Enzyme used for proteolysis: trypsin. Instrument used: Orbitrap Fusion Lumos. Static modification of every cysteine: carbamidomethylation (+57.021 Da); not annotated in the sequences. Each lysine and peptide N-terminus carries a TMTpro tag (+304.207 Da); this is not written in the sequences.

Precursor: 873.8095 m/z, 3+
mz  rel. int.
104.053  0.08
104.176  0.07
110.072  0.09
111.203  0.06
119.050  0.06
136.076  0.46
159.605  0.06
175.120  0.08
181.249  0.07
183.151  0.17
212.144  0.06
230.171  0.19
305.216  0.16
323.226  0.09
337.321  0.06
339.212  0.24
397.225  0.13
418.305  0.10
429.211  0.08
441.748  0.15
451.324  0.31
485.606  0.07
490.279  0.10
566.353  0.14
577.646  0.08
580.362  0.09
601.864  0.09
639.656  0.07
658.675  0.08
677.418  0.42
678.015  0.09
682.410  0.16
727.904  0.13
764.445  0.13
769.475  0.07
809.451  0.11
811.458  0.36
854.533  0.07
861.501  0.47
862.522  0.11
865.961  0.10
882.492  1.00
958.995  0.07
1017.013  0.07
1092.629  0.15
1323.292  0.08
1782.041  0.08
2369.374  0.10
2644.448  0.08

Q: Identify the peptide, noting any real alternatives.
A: {"LYTEAPLSSESYLPSPEK": "99%"}

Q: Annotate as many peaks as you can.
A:
imm. Y: 136.076
tag ion: 305.216
y(3)^2: 339.212
b(1): 418.305
y(1): 451.324
y(2): 580.362
y(3): 677.418
b(3): 682.410
y(4): 764.445
b(4): 811.458
y(5): 861.501
b(5): 882.492
b(7): 1092.629

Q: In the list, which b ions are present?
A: b1, b3, b4, b5 and b7.